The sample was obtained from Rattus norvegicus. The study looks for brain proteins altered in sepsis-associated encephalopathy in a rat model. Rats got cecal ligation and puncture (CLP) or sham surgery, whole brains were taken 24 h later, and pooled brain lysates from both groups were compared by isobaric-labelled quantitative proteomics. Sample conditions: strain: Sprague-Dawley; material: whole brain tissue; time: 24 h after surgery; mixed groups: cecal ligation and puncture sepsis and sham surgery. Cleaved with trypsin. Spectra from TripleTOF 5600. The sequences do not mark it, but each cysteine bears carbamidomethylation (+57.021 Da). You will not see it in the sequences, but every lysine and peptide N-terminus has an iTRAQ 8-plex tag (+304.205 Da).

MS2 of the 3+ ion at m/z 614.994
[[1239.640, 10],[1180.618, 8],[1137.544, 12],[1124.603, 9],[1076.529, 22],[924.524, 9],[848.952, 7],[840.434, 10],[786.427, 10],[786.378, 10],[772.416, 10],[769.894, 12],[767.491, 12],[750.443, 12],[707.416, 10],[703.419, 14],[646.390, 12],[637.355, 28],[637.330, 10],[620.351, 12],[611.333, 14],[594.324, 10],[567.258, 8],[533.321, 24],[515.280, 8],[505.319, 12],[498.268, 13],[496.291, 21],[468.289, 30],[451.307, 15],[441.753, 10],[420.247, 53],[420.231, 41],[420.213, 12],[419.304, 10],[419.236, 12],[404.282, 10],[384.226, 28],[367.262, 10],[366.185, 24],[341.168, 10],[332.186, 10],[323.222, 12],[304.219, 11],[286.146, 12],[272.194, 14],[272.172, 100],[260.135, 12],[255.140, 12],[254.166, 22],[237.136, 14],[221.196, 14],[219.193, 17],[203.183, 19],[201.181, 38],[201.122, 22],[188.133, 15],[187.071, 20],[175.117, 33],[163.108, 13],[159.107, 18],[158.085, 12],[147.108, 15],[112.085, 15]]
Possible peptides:
  DLLGEEDIPREPR | almost certain
Calculated monoisotopic mass: 1841.9790 Da | Share of listed intensity explained: 31% | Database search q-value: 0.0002 | Taxon: Rattus norvegicus | Precursor neutral mass: 1841.960 Da
Assigned peaks:
m/z 112.085: imm(R-NH3)
m/z 175.117: y1
m/z 255.140: y2-NH3
m/z 272.172: y2
m/z 384.226: y6²⁺
m/z 420.247: b1
m/z 505.319: a2
m/z 533.321: b2
m/z 637.330: y5-NH3
m/z 703.419: b4
m/z 786.427: b11²⁺
m/z 1076.529: b7